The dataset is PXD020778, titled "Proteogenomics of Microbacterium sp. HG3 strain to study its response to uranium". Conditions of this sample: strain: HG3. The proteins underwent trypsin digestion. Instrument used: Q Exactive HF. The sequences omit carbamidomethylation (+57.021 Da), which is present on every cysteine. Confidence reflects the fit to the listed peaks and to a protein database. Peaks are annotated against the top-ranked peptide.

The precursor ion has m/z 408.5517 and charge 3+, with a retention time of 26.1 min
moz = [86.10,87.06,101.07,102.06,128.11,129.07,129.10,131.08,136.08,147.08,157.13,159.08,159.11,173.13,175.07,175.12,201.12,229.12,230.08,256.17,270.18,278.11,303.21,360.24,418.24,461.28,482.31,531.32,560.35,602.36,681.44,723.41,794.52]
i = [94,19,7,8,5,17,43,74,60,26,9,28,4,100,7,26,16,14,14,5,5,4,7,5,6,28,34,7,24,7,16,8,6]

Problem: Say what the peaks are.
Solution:
  173.13 internal VT-CO
  86.10 imm. L/I
  131.08 a2
  136.08 imm. Y
  159.08 b2
  461.28 y4
  175.12 y1
  560.35 y5
  87.06 imm. N
  201.12 internal VT
  230.08 internal DN
  229.12 internal LD
  723.41 y6
  303.21 y2
  360.24 y3
  278.11 internal NY

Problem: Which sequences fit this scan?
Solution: {"SALDNYVTGKR": 0.99}